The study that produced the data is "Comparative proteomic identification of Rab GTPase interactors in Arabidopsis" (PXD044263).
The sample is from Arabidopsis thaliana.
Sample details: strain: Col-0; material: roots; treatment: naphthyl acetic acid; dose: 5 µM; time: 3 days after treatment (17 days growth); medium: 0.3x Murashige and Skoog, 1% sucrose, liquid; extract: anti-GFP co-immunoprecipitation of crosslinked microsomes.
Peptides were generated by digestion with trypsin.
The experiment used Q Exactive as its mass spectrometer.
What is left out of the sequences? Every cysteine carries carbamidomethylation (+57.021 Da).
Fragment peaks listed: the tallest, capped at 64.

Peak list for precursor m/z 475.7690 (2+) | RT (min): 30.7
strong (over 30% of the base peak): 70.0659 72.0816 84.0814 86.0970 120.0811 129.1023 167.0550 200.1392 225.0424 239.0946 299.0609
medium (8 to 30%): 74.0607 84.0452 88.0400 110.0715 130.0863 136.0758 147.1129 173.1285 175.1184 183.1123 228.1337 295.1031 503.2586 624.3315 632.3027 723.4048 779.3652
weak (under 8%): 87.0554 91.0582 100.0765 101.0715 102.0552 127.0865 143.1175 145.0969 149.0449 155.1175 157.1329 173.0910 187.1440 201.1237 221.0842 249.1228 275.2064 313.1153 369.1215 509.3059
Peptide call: NLVDYAKK, confident
Calculated mass: 949.5233 Da
Backbone bonds with an ion: 5 of 7
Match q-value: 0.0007
Peak assignments: 147.1129 -> y1 +K, 275.2064 -> y2 +K, 509.3059 -> y4 +YA, 624.3315 -> y5 +D, 723.4048 -> y6 +V, 228.1337 -> b2 +NL, 129.1023 -> y1-H2O, 130.0863 -> y1-NH3, 87.0554 -> a1, 200.1392 -> a2, 72.0816 -> Imm-V, 84.0814 -> Imm-K-NH3, 86.0970 -> Imm-L/I, 88.0400 -> Imm-D, 136.0758 -> Imm-Y